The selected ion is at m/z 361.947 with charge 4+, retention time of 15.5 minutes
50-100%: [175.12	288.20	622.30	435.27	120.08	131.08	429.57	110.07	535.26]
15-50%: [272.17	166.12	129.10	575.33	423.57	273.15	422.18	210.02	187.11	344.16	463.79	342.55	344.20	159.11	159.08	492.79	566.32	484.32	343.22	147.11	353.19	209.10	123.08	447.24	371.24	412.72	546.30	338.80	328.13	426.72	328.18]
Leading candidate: SAHARKETEFLR
Confidence: good, 90%
Theoretical neutral mass: 1443.7583 Da
Matched intensity: 46%
Taxon: Homo sapiens
Observed mass: 1443.759 Da
Residues the ladder does not order: S1-A2, A4-E9
Peak identities:
imm(H) 110.07
imm(F) 120.08
a_2 131.08
b_2 159.08
y_1 175.12
AH internal 209.10
y_2 288.20
y_10+++ 429.57
y_3 435.27
y_4-H2O 546.30
y_9-H2O++ 566.32
y_9++ 575.33

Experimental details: The sample comes from Homo sapiens. Conditions of this sample: tag: TAP. Proteins were cut into peptides with trypsin. Ions fragmented via HCD.